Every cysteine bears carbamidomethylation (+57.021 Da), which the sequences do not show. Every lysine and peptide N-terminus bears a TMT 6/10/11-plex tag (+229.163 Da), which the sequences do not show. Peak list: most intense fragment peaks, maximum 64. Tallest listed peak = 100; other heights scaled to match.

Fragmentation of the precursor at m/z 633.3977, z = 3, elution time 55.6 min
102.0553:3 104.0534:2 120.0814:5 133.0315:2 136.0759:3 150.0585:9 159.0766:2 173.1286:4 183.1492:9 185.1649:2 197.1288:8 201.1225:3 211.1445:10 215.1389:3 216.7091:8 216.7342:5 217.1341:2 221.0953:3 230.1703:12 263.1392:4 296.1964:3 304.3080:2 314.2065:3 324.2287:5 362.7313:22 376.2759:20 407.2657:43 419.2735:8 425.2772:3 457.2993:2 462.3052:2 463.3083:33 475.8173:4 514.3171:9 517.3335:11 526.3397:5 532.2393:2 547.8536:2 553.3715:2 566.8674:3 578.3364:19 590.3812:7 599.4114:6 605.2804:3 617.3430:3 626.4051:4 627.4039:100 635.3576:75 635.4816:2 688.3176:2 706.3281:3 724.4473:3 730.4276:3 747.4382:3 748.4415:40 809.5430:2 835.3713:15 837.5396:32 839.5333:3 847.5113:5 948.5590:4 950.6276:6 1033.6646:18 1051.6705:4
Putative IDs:
1. NLGIPILTVLGDSK - firm
Elemental formula: C81[13C]8H154N18[15N]2O24
Mass error: +3.1 ppm
Intensity explained: 69%
Backbone bonds with an ion: 11 of 13
Measured neutral mass: 1897.171 Da
Stretches of unproven order: N1-L2, P5-I6
Matched peaks: 627.4039: b4, 635.3576: y4, 748.4415: y5, 463.3083: y2, 837.5396: b6, 376.2759: y1, 578.3364: y3, 1033.6646: b8-H2O, 230.1703: intact tag, 211.1445: int IP, 514.3171: b3, 183.1492: int IP-CO, 197.1288: int LT-H2O, 950.6276: b7, 599.4114: a4, 324.2287: int IPI, 847.5113: y6, 948.5590: y7, 1051.6705: b8, 173.1286: int TV-CO, 617.3430: y4-H2O, 314.2065: int LTV, 425.2772: int PILT, 201.1225: int TV, 296.1964: int LTV-H2O, 215.1389: int LT, 730.4276: y5-H2O, 809.5430: a6, 457.2993: b2

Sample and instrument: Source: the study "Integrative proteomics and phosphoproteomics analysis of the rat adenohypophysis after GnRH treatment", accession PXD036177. The sample was obtained from Rattus norvegicus. The sample: material: adenohypophysis; multiplexed conditions: negative control and GnRH (gonadorelin) treated. The protease used was trypsin. Fragmentation by HCD; spectra measured on Q Exactive HF.